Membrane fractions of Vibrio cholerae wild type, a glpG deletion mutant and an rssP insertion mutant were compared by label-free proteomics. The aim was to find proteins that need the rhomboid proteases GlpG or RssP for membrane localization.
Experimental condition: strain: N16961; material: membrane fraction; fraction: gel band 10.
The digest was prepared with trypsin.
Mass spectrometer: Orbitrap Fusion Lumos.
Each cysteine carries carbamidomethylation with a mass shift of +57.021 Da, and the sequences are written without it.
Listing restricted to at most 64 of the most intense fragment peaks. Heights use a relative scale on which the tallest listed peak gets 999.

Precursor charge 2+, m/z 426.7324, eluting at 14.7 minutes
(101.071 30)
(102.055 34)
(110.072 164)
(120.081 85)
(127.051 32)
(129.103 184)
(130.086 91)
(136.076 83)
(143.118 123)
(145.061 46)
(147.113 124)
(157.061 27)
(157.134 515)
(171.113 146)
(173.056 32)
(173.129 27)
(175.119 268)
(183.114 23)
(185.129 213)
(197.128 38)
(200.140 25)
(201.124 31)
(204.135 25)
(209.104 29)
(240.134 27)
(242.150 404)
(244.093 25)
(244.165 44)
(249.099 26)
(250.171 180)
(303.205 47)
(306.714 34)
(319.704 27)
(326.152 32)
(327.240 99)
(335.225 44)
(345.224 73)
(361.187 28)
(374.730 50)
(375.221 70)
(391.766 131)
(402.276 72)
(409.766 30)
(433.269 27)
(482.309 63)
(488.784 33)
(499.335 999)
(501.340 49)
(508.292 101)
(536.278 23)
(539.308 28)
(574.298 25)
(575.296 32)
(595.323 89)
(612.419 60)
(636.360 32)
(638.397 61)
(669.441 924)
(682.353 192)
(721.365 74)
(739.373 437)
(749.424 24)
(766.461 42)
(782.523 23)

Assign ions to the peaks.
175.12 = y1 +R | 345.22 = y3 +GI | 508.29 = y4 +Y | 595.32 = y5 +S | 682.35 = y6 +S | 739.37 = y7 +G | 171.11 = b2 +LG | 721.37 = y7-H2O | 361.19 = y7-H2O^2+ | 240.13 = b3-H2O | 143.12 = a2 | 136.08 = imm. Y

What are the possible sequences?
LGSSYGIR (confident, 99%)
Another precursor seems to contribute: ALGLPVKR/2 at m/z 427.28, with 185.13 = b2 | 242.15 = b3 | 499.34 = y4 | 612.42 = y5 | 669.44 = y6 | 782.52 = y7